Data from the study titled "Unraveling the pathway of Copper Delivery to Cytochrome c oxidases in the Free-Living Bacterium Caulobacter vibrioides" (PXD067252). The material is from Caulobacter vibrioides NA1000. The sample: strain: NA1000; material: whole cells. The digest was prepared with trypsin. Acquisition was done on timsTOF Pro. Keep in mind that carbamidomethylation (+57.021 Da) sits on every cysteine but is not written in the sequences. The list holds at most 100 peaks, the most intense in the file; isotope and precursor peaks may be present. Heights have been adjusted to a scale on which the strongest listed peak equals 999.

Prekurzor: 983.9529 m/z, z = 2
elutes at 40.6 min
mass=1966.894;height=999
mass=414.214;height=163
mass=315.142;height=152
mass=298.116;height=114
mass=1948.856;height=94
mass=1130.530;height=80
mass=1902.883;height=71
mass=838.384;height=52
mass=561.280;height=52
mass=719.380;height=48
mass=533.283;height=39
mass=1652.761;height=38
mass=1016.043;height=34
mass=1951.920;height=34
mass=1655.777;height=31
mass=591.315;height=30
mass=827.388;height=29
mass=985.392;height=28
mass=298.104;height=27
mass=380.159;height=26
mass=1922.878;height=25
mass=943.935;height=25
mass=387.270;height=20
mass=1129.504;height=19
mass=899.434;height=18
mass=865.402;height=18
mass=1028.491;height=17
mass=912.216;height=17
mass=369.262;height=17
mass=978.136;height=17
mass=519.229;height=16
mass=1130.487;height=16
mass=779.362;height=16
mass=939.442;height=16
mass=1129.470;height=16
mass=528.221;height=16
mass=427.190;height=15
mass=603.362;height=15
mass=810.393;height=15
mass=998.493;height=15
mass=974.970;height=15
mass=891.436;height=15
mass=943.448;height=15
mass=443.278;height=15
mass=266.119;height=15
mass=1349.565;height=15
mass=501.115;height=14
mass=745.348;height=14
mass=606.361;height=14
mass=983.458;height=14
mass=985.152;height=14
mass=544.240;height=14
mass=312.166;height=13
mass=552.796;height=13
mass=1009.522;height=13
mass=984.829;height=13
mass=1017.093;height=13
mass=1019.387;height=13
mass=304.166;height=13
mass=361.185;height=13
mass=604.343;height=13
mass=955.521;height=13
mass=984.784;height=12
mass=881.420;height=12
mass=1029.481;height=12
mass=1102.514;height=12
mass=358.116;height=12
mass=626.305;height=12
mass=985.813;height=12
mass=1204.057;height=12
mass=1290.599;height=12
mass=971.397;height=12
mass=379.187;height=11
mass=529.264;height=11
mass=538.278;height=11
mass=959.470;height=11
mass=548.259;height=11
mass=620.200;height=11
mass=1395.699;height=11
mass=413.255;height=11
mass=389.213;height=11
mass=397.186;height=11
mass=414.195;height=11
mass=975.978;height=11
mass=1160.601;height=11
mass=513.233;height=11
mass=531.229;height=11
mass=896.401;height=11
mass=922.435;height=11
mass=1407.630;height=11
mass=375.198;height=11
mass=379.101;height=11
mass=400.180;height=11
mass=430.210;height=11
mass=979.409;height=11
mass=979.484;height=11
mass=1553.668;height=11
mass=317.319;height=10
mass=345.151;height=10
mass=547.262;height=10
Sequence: WQVFGGYTYM[Oxidation]DSELVR, highly likely
PTMs: oxidation on M10; Monoisotopic mass: 1965.8931 Da; Backbone bonds with an ion: 7 of 15; Source protein: TonB-dependent receptor (CCNA_00028, A0A0H3C5S7); Location: 639-654; Protein's organism: Caulobacter vibrioides; Neutral mass: 1965.891 Da; Residues the ladder does not order: W1-Q2, G5-Y7, M10-E13, L14-R16
Assigned peaks: b2-NH3 at 298.116, int. VFG at 304.166, b2 at 315.142, int. VFGG at 361.185, y3-H2O at 369.262, int. QVF at 375.198, y3 at 387.270, b3-NH3 at 397.186, b3 at 414.214, a4 at 533.283, b4 at 561.280, a7 at 810.393, b7 at 838.384, y7 at 865.402, b8 at 939.442, y8 at 1028.491, b9 at 1102.514, y9 at 1129.504, y13 at 1553.668, y14 at 1652.761, precursor at 1966.894